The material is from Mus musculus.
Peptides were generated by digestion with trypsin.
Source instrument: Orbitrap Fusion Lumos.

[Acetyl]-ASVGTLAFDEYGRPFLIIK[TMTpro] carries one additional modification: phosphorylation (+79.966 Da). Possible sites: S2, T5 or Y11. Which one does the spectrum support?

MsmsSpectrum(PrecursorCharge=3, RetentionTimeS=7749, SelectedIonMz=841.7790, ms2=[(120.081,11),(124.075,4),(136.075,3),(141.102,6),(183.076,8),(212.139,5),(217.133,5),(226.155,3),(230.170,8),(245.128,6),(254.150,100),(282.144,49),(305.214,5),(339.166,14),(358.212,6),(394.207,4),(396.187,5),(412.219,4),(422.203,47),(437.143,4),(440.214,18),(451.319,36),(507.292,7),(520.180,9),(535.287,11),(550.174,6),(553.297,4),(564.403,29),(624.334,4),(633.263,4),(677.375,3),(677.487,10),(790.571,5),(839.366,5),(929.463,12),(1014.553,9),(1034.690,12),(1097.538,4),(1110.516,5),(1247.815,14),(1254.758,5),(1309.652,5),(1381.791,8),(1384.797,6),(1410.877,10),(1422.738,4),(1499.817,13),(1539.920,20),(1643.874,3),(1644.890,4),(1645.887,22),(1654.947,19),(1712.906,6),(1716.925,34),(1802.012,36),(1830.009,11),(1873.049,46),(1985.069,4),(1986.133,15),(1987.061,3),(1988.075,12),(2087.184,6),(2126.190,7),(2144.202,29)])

S2 accounts for b4 at 437.143, y15 at 2087.184 and y16 at 2144.202, which T5 cannot do. y12 at 1802.012, y13 at 1873.049 and y16 at 2144.202 can be explained by S2 but not by Y11. The modification is assigned to S2: [Acetyl]-AS[Phospho]VGTLAFDEYGRPFLIIK[TMTpro].

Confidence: confident
Labelled peaks: imm F (120.081), imm Y (136.075), b2-98 (183.076), int. PF-28 (217.133), int. PF (245.128), b3-98 (282.144), tag ion (305.214), b4-98 (339.166), int. PFL (358.212), b4 (437.143), b5-98 (440.214), y1 (451.319), b5-18 (520.180), b6-98 (553.297), y2 (564.403), b7-98 (624.334), b6-18 (633.263), y3 (677.487), y4 (790.571), y6 (1034.690), y8 (1247.815), y9 (1410.877), y10 (1539.920), y11 (1654.947), y12 (1802.012), y13 (1873.049), y14 (1986.133), y15 (2087.184), y16-18 (2126.190), y16 (2144.202)